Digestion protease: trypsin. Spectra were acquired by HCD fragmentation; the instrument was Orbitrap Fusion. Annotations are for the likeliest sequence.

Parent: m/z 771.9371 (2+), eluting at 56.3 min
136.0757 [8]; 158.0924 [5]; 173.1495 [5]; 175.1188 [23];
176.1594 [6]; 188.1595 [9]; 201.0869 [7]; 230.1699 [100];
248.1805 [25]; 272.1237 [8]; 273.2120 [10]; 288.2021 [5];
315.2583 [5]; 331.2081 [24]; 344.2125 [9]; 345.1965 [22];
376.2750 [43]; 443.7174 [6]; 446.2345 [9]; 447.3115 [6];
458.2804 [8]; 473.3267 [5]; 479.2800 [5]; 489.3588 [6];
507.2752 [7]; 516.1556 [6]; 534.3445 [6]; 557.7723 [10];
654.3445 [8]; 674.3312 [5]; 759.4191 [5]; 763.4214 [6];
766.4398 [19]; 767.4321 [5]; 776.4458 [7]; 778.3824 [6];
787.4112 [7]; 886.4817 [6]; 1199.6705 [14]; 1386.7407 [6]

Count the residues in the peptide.
The peptide has 9 residues.

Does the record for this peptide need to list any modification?
Yes - a TMT 6/10/11-plex tag on the N-terminus and a TMT 6/10/11-plex tag on K9.

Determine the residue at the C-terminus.
Lysine, symbol K.

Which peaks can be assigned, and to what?
ion	m/z
y1 +K[TMT6plex]	376.2750
y2 +A	447.3115
y3 +S	534.3445
y5 +NQ	776.4458
y8 +YFL	1199.6705
b1 +[TMT6plex]-N	344.2125
b2 +Y	507.2752
b3 +F	654.3445
b4 +L	767.4321
y5-NH3	759.4191
a2	479.2800
precursor-NH3²⁺	763.4214
Imm-Y	136.0757
cleaved tag	230.1699

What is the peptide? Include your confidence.
[TMT6plex]-NYFLNQSAK[TMT6plex] 99%